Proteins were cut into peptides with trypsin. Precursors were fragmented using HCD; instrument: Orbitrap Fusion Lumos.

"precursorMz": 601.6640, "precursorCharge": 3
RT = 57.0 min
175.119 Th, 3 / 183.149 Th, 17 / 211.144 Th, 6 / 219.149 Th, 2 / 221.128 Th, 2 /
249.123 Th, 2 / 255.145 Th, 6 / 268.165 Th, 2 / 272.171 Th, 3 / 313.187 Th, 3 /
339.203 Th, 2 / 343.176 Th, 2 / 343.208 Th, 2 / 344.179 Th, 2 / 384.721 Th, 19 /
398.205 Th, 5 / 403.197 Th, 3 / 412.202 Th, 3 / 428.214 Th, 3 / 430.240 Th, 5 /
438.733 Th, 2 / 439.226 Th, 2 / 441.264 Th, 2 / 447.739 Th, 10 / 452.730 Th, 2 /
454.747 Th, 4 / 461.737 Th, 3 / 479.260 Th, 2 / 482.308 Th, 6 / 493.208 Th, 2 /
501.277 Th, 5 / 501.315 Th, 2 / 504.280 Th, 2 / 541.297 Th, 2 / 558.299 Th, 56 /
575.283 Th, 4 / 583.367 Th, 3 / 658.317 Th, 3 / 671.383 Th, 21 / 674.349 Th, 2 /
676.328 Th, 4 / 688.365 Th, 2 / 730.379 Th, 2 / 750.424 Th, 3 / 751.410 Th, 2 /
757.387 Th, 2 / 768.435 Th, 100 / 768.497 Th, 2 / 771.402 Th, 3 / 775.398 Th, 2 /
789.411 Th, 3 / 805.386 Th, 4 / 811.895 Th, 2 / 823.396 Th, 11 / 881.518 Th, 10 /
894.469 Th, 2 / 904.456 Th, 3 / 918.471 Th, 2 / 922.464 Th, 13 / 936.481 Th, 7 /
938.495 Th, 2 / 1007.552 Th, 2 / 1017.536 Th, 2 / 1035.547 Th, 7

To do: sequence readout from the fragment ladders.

In neutral form, the 3+ precursor at m/z 601.6640 has a mass of 1801.970 Da.

The y ladder begins at 19.018 (water plus a proton) and is read from the C-terminus:
y1 175.119: +156.101 = R
y2 272.171: +97.052 = P
y3 343.208: +71.037 = A
y4 430.240: +87.032 = S
y5 501.277: +71.037 = A
y6 558.299: +57.022 = G
y7 671.383: +113.084 = L/I
y8 768.435: +97.052 = P
y9 881.518: +113.083 = L/I
Subtracting the last y ion from MH+: 921.46 = an unread stretch

Series: b; read from: N-terminus; start: a proton (1.007):
b 313.187: +312.180 = an unread stretch
b 428.214: +115.027 = D
b 575.283: +147.069 = F
b 676.328: +101.045 = T
b 823.396: +147.068 = F
b 922.464: +99.068 = V
b 1035.547: +113.083 = L/I

Reading, N- to C-terminus: <312.180>DFTFVLPLGASAPR (unresolved stretches are given as masses). L is written for L/I.

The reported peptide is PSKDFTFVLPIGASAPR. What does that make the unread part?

312.180: PSK, 312.180 by calculation
Total: 1801.973 Da calculated, 1801.970 Da from the precursor.

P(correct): 99%
Fragment assignments: 768.435 y8, 558.299 y6, 671.383 y7, 384.721 y8^2, 183.149 internal LP-28, 922.464 b8, 823.396 b7, 881.518 y9, 1035.547 b9, 211.144 internal LP, 255.145 y2-17, 501.277 y5, 430.240 y4, 676.328 b6, 805.386 b7-18, 575.283 b5, 412.202 b7^2, 904.456 b8-18, 428.214 b4, 175.119 y1, 658.317 b6-18, 403.197 b7-18^2, 750.424 y8-18, 272.171 y2, 313.187 b3, 461.737 b8^2, 268.165 internal PIG, 221.128 internal FT-28, 441.264 y9^2, 249.123 internal FT, 894.469 a8, 751.410 y8-17, 452.730 b8-18^2, 1007.552 a9, 343.208 y3, 1017.536 b9-18, 339.203 internal PIGA